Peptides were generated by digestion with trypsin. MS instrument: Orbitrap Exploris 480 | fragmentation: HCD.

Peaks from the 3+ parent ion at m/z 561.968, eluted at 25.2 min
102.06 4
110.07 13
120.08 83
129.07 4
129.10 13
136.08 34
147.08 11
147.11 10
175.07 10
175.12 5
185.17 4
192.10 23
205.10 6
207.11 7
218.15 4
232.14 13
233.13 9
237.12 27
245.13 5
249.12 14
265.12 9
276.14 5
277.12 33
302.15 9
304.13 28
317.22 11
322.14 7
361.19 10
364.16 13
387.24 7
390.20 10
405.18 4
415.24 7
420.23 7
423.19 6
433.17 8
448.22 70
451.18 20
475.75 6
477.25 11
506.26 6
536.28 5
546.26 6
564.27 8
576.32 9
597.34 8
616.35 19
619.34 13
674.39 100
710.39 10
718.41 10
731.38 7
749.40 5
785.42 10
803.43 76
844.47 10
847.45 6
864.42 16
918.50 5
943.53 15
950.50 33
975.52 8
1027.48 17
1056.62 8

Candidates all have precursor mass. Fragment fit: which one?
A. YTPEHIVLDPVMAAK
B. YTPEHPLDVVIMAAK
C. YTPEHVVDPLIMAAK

(A)

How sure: high
Ion assignments: imm(Y) 136.08; a2 237.12; y6 616.35; y9 943.53; y1-H2O 129.10; imm(H) 110.07; y13²⁺ 710.39; y8 844.47; y1 147.11; b2 265.12; y10 1056.62; y11²⁺ 597.34; y4 420.23; y7 731.38; imm(E) 102.06; y2 218.15
Probably co-isolated: SSFELLSEGR/2 at m/z 562.79, with b2 175.07; y1 175.12; y2 232.14; b3 322.14; y3 361.19; y4 448.22; b4 451.18; b5 564.27; y6 674.39; y7 803.43; y8 950.50